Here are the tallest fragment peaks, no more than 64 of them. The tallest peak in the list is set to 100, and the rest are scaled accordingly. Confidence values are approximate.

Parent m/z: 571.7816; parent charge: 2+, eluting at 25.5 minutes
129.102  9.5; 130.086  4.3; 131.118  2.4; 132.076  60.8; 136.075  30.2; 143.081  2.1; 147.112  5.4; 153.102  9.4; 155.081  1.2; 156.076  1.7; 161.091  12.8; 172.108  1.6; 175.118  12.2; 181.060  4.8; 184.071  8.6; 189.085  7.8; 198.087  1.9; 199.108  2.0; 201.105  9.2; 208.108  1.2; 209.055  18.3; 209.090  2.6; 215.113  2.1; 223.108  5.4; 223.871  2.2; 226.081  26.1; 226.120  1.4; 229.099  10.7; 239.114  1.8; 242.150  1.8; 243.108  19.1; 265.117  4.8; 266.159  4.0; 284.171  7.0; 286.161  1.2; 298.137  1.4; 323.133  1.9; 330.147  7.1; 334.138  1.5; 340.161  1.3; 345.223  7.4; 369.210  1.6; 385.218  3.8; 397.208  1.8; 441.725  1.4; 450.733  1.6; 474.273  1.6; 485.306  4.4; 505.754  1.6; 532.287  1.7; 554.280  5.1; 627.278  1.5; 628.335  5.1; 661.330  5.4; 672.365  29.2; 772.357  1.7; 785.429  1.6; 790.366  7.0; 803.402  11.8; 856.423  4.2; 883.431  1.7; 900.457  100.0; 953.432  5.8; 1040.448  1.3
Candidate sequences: {"NQPMTPEAVR": 0.99}
Formula: C47H79N15O16S
Mass error: -5.5 ppm
Matched intensity: 49%
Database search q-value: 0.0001
Source protein: Peroxisomal multifunctional enzyme type 2 (Hsd17b4, P51660)
Residues: 261-270
Observed mass: 1141.549 Da
Order taken from the database: N1-Q2, P6-E7, A8-V9
Peak labels: 175.118 y1; 345.223 y3; 286.161 y5(2+); 672.365 y6; 803.402 y7; 900.457 y8; 450.733 y8(2+); 243.108 b2; 340.161 b3; 883.431 y8-17; 441.725 y8-18(2+); 505.754 y9-18(2+); 226.081 b2-17; 323.133 b3-17; 215.113 a2; 199.108 TP internal; 201.105 PM-28 internal; 226.120 QP internal; 229.099 PM internal; 298.137 PEA internal; 330.147 PMT internal; 397.208 PEAV internal; 627.278 PMTPEA internal

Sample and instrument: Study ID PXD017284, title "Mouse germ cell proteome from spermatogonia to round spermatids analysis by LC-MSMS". The sample was sourced from Mus musculus. Sample conditions: material: male germ cells; fraction: fraction 1. Proteolytic enzyme: trypsin. Note that the data were acquired on Q Exactive HF with HCD fragmentation.